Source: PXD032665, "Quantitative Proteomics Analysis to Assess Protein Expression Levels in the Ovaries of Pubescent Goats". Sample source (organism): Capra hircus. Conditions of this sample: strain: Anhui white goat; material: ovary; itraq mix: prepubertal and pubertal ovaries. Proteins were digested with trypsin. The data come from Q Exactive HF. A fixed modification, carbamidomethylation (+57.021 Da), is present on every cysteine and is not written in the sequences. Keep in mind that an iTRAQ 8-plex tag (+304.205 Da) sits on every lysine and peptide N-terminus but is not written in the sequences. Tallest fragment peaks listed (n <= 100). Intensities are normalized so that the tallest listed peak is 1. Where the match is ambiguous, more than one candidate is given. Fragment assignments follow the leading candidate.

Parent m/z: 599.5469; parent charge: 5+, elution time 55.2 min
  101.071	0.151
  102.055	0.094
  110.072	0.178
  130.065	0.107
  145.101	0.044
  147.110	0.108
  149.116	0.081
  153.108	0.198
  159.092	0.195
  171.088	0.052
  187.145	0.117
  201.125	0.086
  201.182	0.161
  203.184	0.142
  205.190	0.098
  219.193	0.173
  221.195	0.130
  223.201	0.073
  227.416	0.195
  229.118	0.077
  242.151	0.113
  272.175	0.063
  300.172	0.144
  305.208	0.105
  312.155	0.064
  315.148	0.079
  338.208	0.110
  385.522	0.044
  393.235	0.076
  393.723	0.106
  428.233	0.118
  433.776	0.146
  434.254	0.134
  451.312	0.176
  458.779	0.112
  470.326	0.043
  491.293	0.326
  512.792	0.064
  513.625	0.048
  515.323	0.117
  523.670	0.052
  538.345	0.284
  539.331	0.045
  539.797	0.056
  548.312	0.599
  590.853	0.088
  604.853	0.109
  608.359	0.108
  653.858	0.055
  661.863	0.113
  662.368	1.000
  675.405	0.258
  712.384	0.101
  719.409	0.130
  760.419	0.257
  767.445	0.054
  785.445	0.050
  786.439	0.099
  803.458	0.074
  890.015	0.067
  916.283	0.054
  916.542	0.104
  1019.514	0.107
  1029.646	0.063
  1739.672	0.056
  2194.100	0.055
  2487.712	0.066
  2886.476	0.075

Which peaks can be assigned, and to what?
101.071 -> Imm-Q | 102.055 -> Imm-E | 110.072 -> Imm-H | 159.092 -> Imm-W | 229.118 -> internal ID | 242.151 -> internal LQ | 272.175 -> internal WL-CO | 300.172 -> internal WL | 305.208 -> intact tag | 338.208 -> y3 2+ | 393.235 -> y4-H2O 2+ | 393.723 -> y4-NH3 2+ | 433.776 -> b2 2+ | 434.254 -> b1 | 451.312 -> y1 | 458.779 -> y5 2+ | 491.293 -> b3 2+ | 515.323 -> y6 2+ | 538.345 -> y2 | 539.797 -> b4-NH3 2+ | 548.312 -> b4 2+ | 604.853 -> b5 2+ | 608.359 -> y7 2+ | 653.858 -> b6-NH3 2+ | 662.368 -> b6 2+ | 675.405 -> y3 | 760.419 -> b8-H2O 2+ | 785.445 -> y4-H2O | 786.439 -> y4-NH3 | 803.458 -> y4 | 890.015 -> b10 2+ | 916.542 -> y5 | 1029.646 -> y6

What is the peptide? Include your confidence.
EKDNIDITLQWLIQHSK
Confidence: 99%
Other possibilities: n/a

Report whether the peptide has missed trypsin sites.
Cleavage was missed after K2, for a total of 1.

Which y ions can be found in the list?
y1, y2, y3, y4, y5, y6 and y7.

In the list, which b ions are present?
b1, b2, b3, b4, b5, b6 and b10.